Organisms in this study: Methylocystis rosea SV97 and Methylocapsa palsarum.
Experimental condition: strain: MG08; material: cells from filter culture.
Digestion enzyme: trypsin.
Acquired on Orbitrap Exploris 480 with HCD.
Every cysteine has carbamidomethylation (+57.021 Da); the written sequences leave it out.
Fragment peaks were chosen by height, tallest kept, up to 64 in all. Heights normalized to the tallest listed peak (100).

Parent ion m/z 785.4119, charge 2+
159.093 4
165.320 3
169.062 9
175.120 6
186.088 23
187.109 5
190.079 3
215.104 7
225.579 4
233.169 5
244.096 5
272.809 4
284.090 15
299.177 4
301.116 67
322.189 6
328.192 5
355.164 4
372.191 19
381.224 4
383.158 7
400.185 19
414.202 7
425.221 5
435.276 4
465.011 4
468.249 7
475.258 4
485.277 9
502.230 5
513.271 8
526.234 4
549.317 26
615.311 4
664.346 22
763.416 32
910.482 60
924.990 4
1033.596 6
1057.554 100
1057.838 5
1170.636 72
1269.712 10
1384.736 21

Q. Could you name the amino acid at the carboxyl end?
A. R (arginine).

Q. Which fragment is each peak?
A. 169.06: b2-NH3 | 175.12: y1 | 186.09: b2 | 187.11: internal-DV-CO | 215.10: internal-DV | 244.10: internal-QD | 284.09: b3-NH3 | 301.12: b3 | 322.19: y2 | 372.19: a4 | 383.16: b4-NH3 | 400.19: b4 | 435.28: y3 | 475.26: internal-DVLF | 485.28: a5 | 513.27: b5 | 549.32: y4 | 664.35: y5 | 763.42: y6 | 910.48: y7 | 1057.55: y8 | 1170.64: y9 | 1269.71: y10 | 1384.74: y11

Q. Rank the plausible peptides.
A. GQDVLFFVDNIFR
Posterior probability: 0.99
Other candidates: none found

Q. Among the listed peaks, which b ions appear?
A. b2, b3, b4 and b5.

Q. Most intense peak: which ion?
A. m/z 1057.554 corresponds to y8, i.e. the last 8 residues (FFVDNIFR), charge 1+.